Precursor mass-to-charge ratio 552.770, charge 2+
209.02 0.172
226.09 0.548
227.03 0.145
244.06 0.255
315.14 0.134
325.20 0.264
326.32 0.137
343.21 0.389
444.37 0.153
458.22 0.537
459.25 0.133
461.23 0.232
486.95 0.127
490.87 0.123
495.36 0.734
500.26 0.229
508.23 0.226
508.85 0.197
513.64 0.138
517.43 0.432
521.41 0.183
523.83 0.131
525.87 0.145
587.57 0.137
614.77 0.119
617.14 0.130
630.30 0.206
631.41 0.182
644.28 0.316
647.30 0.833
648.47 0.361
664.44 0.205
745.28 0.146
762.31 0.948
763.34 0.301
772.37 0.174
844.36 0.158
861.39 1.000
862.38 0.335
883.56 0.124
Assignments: b2-H2O = 226.09, b2 = 244.06, a3 or y3-H2O = 315.14, b3-H2O = 325.20, b3 = 343.21, b4 = 458.22, b4+i = 459.25, y4 = 461.23, y8(2+) = 495.36, b8(2+) = 508.23, y5-NH3 = 630.30, b5 = 644.28, y5 = 647.30, y5+i = 648.47, y6-NH3 = 745.28, y6 = 762.31, y6+i = 763.34, b6 = 772.37, y7-NH3 = 844.36, y7 = 861.39, y7+i = 862.38
Proposed peptides:
  DKVDWKENA (99%)
Bonds covered: 7 of 8 | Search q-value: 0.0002 | Taxon: Schizosaccharomyces pombe | Measured neutral mass: 1103.525 Da

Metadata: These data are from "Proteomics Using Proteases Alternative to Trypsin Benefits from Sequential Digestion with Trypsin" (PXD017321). The sample was sourced from Schizosaccharomyces pombe OY26. Conditions of this sample: strain: oy26; material: whole cell lysate; extract: in-gel digest with AspN. The protease used was Asp-N. Instrument: LTQ Orbitrap Elite (fragmentation by CID). The fragment scans are low resolution (about ±0.5 m/z).